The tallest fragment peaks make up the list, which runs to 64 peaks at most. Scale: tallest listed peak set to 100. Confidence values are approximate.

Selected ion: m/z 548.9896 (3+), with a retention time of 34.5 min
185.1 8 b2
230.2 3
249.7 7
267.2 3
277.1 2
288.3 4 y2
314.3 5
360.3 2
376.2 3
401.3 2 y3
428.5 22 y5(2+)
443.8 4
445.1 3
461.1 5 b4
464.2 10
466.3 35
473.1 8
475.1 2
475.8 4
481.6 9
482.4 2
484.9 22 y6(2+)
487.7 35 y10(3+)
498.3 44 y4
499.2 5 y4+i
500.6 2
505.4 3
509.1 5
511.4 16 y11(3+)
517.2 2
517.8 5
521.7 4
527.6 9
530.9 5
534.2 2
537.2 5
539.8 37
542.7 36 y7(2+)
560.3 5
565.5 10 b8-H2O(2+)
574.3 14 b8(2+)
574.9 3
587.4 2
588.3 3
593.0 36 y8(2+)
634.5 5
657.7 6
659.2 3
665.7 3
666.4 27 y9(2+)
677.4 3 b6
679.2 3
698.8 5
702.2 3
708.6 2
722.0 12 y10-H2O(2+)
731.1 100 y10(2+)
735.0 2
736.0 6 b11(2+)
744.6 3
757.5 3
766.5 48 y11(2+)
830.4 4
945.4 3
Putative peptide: IAEM[Oxidation]TDIK[TMT6plex]PILR
Match probability: 0.99
PTMs: oxidation on M4 and a TMT 6/10/11-plex tag on K8; Molecular formula: C70[13C]4H130N17[15N]O21S; Theoretical neutral mass: 1643.9483 Da; Intensity explained: 66%; Bonds covered: 11 of 11; Precursor neutral mass: 1643.947 Da; Residues whose order the peaks leave open: none

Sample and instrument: Species in the dataset: Homo sapiens and Mus musculus. Sample conditions: material: sorted blood reticulocytes; method: TMT multiplexed, SPS-MS3 with FAIMS; fraction: BPRP fraction 02. Digested with trypsin. Method used for fragmentation: CID. Fragment m/z values are accurate only to about 0.5.